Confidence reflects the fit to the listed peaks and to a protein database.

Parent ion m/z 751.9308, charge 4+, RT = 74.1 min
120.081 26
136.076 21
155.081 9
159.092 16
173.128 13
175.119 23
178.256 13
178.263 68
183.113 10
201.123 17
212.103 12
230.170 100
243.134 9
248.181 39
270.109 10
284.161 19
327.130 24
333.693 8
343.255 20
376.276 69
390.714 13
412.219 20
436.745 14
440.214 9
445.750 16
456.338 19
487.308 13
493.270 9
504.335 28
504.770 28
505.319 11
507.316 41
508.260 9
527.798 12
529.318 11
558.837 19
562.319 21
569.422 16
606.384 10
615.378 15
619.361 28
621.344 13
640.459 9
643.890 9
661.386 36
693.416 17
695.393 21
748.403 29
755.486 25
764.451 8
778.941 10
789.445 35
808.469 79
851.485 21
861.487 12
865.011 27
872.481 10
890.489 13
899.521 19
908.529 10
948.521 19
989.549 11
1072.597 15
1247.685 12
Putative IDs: {"(+229.16)-ESLK(+229.16)AELGTDLLSQLSLEDQK(+229.16)": "99%"}
Modifications: a TMT 6/10/11-plex tag on the N-terminus, a TMT 6/10/11-plex tag on K4 and a TMT 6/10/11-plex tag on K21
Elemental formula: C123[13C]12H229N28[15N]3O44
Monoisotopic mass: 3003.6948 Da
Precursor mass error: -0.2 ppm
Neutral mass: 3003.694 Da
Explained peaks: cleaved tag at 230.17; b11^2 at 808.47; y1 at 376.28; y4 at 748.40; y2 at 504.34; y3 at 619.36; b12^2 at 865.01; y10^2 at 695.39; b13-H2O^2 at 899.52; y6 at 948.52; b6^2 at 558.84; b7^2 at 615.38; y2-NH3 at 487.31; y5 at 861.49; b13^2 at 908.53; b8^2 at 643.89

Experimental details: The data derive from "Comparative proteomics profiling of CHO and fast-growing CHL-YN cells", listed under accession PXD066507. Sample organism: Cricetulus griseus. Sample conditions: tmt channels: CHO-K1-IgG cells, CHL-YN-IgG cells, lung tissue (triplicates); fraction: 12. Proteins were proteolysed with trypsin. Mass spectrometer Orbitrap Fusion Lumos, fragmentation HCD.